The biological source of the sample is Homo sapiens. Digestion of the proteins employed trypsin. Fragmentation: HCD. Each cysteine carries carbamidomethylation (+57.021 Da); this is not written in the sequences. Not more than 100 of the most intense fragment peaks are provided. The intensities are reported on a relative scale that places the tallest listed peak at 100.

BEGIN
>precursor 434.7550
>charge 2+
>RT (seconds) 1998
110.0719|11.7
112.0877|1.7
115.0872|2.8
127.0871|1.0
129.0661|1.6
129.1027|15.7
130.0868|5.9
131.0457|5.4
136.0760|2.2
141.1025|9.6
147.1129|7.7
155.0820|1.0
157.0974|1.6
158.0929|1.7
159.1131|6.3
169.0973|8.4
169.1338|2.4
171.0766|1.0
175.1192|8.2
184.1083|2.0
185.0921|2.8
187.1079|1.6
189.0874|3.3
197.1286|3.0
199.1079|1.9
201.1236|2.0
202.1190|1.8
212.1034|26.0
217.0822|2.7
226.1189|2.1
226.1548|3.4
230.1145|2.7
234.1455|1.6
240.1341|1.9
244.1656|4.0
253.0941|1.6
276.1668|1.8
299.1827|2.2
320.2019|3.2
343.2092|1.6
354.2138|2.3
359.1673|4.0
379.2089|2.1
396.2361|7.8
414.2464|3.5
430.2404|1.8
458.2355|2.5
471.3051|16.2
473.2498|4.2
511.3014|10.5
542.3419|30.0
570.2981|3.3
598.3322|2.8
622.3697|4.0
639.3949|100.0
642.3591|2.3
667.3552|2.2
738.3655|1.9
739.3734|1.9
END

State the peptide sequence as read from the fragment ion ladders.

The precursor ion (m/z 434.7550, charge 2+) has a neutral mass of 867.495 Da.

y ladder, read from the C-terminal end, beginning with water plus a proton (19.018):
y1 147.1129: +128.0951 = K
y2 244.1656: +97.0527 = P
y4 471.3051: +227.1395 = a gap that may be A + R, or L/I + N, or Q + V (this step gives no order)
y5 542.3419: +71.0368 = A
y6 639.3949: +97.0530 = P
Delta (MH+ - last y): 229.11 = a gap that may be Q + T (this step gives no order)

b ladder as read from the N-terminus, with a proton (1.007) as the base:
b1 131.0457: +130.0384 = S with the terminal +43.01
b2 230.1145: +99.0688 = V

Partial sequence: [+43.0058]-SVPA<gap 227.1395>PK.

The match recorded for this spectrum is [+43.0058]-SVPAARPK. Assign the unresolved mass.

227.1395: AR, 227.138 by calculation
Peptide mass: 867.493 Da (calculated).

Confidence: almost certain
Labelled peaks: y1 at 147.1129, y2 at 244.1656, y4 at 471.3051, y5 at 542.3419, y6 at 639.3949, y6²⁺ at 320.2019, b1 at 131.0457, b2 at 230.1145, y1-H2O at 129.1027, y1-NH3 at 130.0868, y2-H2O at 226.1548, y6-NH3 at 622.3697, b2-H2O at 212.1034, a2 at 202.1190, int. PA-CO at 141.1025, int. PA at 169.0973, int. VP-CO at 169.1338, int. VP at 197.1286, int. PAA at 240.1341, int. AAR at 299.1827, int. PAAR at 396.2361, immonium R-NH3 at 112.0877